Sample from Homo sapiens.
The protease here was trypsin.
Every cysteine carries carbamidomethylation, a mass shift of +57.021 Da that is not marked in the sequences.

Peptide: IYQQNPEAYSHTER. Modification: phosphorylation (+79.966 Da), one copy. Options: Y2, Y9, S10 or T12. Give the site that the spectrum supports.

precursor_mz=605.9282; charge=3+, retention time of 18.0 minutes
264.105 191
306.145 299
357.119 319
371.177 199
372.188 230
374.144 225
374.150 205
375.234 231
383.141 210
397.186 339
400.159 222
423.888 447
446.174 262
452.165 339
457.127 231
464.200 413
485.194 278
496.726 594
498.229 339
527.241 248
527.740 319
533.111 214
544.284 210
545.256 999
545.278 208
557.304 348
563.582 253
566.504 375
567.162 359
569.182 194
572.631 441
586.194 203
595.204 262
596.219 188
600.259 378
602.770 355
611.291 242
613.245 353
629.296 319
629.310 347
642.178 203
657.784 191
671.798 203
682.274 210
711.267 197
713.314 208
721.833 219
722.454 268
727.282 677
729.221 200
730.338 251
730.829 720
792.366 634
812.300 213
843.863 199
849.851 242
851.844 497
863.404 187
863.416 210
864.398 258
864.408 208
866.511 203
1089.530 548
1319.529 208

It is Y2, and not Y9, that fits y9 2+ at 545.256, b5 at 727.282 and y6 at 792.366. Supporting ion data: y9 2+ at 545.256, b5 at 727.282 and y6 at 792.366. Fit: Y2, not S10. y9 2+ at 545.256, b5 at 727.282 and y6 at 792.366 can be explained by Y2 but not by T12. The modification is placed on Y2, which gives IY(ph)QQNPEAYSHTER.

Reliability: 0.99
Peak identities: 629.296: y5, 792.366: y6 +Y, 863.404: y7 +A, 496.726: y8 2+ +E, 545.256: y9 2+ +P, 730.338: y12 2+ +QQN, 851.844: y13 2+ +Y(ph), 357.119: b2 +IY(ph), 613.245: b4 +QQ, 727.282: b5 +N, 611.291: y5-H2O, 306.145: y5-H2O 2+, 657.784: y11-NH3 2+, 596.219: b4-NH3, 600.259: p-NH3 3+